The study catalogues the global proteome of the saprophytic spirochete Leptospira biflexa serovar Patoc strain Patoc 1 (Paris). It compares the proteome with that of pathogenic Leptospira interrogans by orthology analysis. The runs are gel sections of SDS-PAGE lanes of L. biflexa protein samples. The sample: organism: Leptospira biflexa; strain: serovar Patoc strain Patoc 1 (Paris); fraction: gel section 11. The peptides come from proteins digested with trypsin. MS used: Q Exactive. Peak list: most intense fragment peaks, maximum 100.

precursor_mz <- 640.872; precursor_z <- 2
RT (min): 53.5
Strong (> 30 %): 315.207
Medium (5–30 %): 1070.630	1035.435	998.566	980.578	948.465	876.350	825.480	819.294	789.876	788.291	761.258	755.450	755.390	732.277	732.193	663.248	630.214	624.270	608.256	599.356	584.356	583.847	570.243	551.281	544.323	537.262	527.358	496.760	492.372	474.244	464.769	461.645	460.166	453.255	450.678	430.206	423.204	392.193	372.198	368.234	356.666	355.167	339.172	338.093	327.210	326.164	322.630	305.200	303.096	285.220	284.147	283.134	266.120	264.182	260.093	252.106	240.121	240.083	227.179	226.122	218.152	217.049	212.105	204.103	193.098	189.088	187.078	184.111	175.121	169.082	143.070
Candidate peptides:
- NPATGEAIVIPAK - secure
PTMs: none
Theoretical neutral mass: 1279.7136 Da
Stretches of unproven order: T4-E6, A7-I8, V9-I10, A12-K13
Explained peaks:
y2 218.152
y3 315.207
y5 527.358
y10 998.566
y12++ 583.847
b2 212.105
b3 283.134
b6 570.243
y10-H2O 980.578
b3-NH3 266.120
b5-H2O 423.204
b7-NH3 624.270
a2 184.111
y12++ isotope 584.356